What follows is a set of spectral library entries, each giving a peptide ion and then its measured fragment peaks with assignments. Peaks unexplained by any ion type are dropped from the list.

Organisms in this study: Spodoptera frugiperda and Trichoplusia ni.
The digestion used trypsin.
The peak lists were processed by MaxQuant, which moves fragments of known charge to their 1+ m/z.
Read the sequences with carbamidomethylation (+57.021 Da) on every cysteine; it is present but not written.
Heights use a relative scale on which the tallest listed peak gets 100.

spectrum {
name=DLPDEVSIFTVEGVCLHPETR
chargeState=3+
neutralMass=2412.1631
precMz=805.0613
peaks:
110.072 [9] immonium H
120.081 [25] immonium F
133.043 [4] immonium C(cam)
175.119 [10] y1
185.092 [15] internal-PD-CO
187.108 [4] internal-VS
201.123 [92] a2
213.087 [51] internal-PD
221.129 [5] internal-FT-CO
229.118 [19] b2
231.114 [8] internal-FT-H2O
245.077 [9] internal-DE
249.123 [8] internal-FT
276.167 [29] y2
286.139 [4] internal-VEG
330.183 [8] internal-SIF-H2O
342.130 [100] internal-PDE
348.192 [6] internal-SIF
405.211 [3] y3
423.188 [3] b4-H2O
441.198 [34] b4
449.239 [5] internal-SIFT
485.240 [3] y4-NH3
502.262 [92] y4
528.231 [11] internal-PDEVS
639.320 [52] y5
752.407 [15] y6
912.434 [57] y7
1011.508 [7] y8
1068.526 [70] y9
1179.564 [6] y10-H2O
1180.553 [4] y10-NH3
1197.569 [66] y10
1296.636 [33] y11
1397.686 [39] y12
1544.754 [46] y13
1657.838 [6] y14
1744.874 [15] y15
}
ID confidence: very strong

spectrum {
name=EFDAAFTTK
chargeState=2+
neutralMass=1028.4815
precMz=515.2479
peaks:
120.081 [100] immonium F
129.102 [38] y1-H2O
130.086 [18] y1-NH3
147.113 [36] y1
159.077 [15] internal-DA-CO
187.071 [15] internal-DA
191.118 [6] internal-AF-CO
219.113 [6] internal-AF
230.150 [10] y2-H2O
248.160 [35] y2
249.123 [48] a2
258.108 [17] internal-DAA
259.108 [42] b2-H2O
302.149 [7] internal-AFT-H2O
320.159 [4] internal-AFT
331.198 [4] y3-H2O
349.208 [39] y3
374.134 [38] b3-H2O
405.176 [4] internal-FDAA
445.172 [12] b4-H2O
478.267 [8] y4-H2O
496.277 [28] y4
567.314 [33] y5
638.350 [21] y6
753.378 [24] y7
}
ID confidence: very strong

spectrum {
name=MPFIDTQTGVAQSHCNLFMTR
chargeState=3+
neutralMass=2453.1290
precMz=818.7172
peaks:
110.072 [51] immonium H
120.081 [100] immonium F
175.119 [44] y1
201.106 [26] a2
229.100 [17] b2
358.212 [15] internal-PFI
376.168 [89] b3
407.209 [17] y3
473.241 [18] internal-PFID
554.276 [21] y4
781.402 [22] y6
941.432 [28] y7
1078.494 [22] y8
1165.525 [52] y9
1293.584 [28] y10
1364.621 [81] y11
1520.717 [24] y13
1621.756 [32] y14
1850.868 [23] y16
1947.883 [23] y17-H2O
1965.899 [26] y17
2078.991 [17] y18
}
ID confidence: very strong

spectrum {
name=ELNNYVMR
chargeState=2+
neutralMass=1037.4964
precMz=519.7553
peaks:
136.076 [15] immonium Y
158.092 [20] y1-NH3
175.119 [100] y1
215.139 [58] a2
225.123 [15] b2-H2O
289.133 [15] y2-NH3
306.159 [48] y2
339.165 [10] b3-H2O
392.156 [9] internal-NNY
405.228 [35] y3
568.291 [31] y4
665.307 [9] y5-NH3
682.331 [28] y5
796.376 [51] y6
}
ID confidence: very strong

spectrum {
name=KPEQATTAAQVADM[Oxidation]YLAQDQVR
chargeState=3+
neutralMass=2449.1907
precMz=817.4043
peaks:
136.076 [13] immonium Y
175.119 [33] y1
200.103 [18] internal-QA
226.155 [6] b2
263.070 [18] internal-DM[Oxidation]
271.140 [5] internal-AAQ
274.188 [9] y2
286.139 [8] internal-VAD
334.107 [17] internal-ADM[Oxidation]
355.161 [9] internal-PEQ
402.246 [33] y3
426.135 [6] internal-DM[Oxidation]Y
426.200 [6] internal-PEQA
517.274 [26] y4
527.246 [5] internal-PEQAT
554.294 [8] b5
628.305 [8] y5-NH3
645.332 [40] y5
655.343 [6] b6
699.339 [10] y6-NH3
716.369 [100] y6
738.377 [7] b7-H2O
756.388 [15] b7
809.418 [11] b8-H2O
827.426 [42] b8
829.452 [62] y7
880.453 [8] b9-H2O
898.463 [43] b9
992.517 [39] y8
1008.511 [7] b10-H2O
1026.523 [65] b10
1075.553 [18] y9-CH4SO
1125.592 [26] b11
1190.580 [28] y10-CH4SO
1196.629 [8] b12
1254.579 [13] y10
1261.618 [31] y11-CH4SO
1311.658 [16] b13
1325.612 [13] y11
1360.684 [7] y12-CH4SO
}
ID confidence: very strong